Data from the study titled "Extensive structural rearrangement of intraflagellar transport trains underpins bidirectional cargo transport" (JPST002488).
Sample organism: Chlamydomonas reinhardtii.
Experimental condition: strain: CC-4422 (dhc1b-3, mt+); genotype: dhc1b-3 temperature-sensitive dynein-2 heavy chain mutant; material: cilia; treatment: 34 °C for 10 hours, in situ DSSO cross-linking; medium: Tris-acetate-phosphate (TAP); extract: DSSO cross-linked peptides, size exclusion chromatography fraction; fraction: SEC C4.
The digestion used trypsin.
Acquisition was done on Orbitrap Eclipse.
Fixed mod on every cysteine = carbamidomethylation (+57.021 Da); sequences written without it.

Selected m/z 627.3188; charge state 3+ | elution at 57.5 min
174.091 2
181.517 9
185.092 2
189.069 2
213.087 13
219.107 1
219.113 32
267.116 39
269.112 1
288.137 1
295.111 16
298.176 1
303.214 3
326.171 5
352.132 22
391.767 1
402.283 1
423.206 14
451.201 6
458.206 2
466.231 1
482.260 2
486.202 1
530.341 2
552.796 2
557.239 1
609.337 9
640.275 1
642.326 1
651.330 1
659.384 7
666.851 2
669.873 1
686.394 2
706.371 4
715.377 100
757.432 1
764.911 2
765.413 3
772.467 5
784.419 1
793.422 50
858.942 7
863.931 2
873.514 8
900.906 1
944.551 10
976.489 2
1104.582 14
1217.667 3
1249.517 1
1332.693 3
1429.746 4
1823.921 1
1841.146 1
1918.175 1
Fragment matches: 303.214 is y2 +RK, 402.283 is y3 +V, 530.341 is y4 +Q, 659.384 is y5 +E, 772.467 is y6 +L, 873.514 is y7 +T, 944.551 is y8 +A, 1104.582 is y9 +C, 552.796 is y9 2+, 1217.667 is y10 +I, 609.337 is y10 2+, 1332.693 is y11 +D, 666.851 is y11 2+, 1429.746 is y12 +P, 715.377 is y12 2+, 764.911 is y13 2+ +V, 793.422 is y14 2+ +G, 858.942 is y15 2+ +M, 295.111 is b2 +YM, 352.132 is b3 +G, 451.201 is b4 +V, 706.371 is y12-H2O 2+, 784.419 is y14-H2O 2+, 267.116 is a2, 423.206 is a4, 185.092 is internal-PD-CO, 189.069 is internal-MG, 213.087 is internal-PD, 288.137 is internal-MGV, 326.171 is internal-PDI, 486.202 is internal-PDIC, 557.239 is internal-PDICA, 765.413 is y13 2+ iso1
Peptide call: YMGVPDICATLEQVRK
Certainty: 99%
Alternative assignments: nothing close
Formula: C81H134N22O25S2; Explained intensity: 84%; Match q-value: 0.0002; Source protein: EF-hand domain-containing protein (CHLRE_12g505250v5, A8IJV3); Measured neutral mass: 1878.935 Da; Order taken from the database: R15-K16